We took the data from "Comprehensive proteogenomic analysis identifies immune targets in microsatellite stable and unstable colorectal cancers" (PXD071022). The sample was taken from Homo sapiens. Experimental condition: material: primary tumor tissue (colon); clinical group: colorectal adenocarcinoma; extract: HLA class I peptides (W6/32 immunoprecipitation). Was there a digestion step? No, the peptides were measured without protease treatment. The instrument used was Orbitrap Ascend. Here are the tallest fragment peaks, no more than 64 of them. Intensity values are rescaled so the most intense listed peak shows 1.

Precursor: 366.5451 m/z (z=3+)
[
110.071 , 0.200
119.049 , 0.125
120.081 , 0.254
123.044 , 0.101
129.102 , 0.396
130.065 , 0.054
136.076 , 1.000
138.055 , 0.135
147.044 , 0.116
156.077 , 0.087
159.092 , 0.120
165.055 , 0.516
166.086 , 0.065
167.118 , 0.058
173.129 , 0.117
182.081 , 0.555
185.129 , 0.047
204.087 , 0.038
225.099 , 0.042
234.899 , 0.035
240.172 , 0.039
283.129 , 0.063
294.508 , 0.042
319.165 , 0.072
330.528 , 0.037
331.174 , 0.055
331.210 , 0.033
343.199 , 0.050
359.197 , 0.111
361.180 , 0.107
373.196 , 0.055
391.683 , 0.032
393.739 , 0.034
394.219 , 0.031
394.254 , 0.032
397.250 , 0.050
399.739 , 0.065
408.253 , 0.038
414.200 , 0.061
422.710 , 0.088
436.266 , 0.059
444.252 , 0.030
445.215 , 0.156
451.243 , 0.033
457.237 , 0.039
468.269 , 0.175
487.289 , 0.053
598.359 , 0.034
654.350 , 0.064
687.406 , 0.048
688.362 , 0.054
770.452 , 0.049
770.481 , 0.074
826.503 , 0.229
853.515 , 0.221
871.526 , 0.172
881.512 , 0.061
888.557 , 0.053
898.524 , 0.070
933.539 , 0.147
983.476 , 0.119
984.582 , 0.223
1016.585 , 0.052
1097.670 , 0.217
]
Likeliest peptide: KKTEKSLTY
ID confidence: very high, 98%
Competing matches: none
Mods: none | Molecular formula: C49H84N12O16 | Precursor error: +0.6 ppm | Backbone bonds with an ion: 4 of 8 | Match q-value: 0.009 | Precursor neutral mass: 1096.613 Da | Residues whose order the peaks leave open: T3-E4, K5-L7
Matched peaks:
| m/z | ion |
|---|---|
| 129.102 | b2(2+) |
| 136.076 | immonium Y |
| 182.081 | y1 |
| 240.172 | b2-NH3 |
| 283.129 | y2 |
| 343.199 | b6-NH3(2+) |
| 399.739 | b7-NH3(2+) |
| 408.253 | b7(2+) |
| 487.289 | b4 |
| 598.359 | b5-NH3 |
Probably co-isolated: RSSNWGRVH/3 at m/z 366.86, with y1 156.077, b3 331.174, b4 445.215, y4 468.269, y5 654.350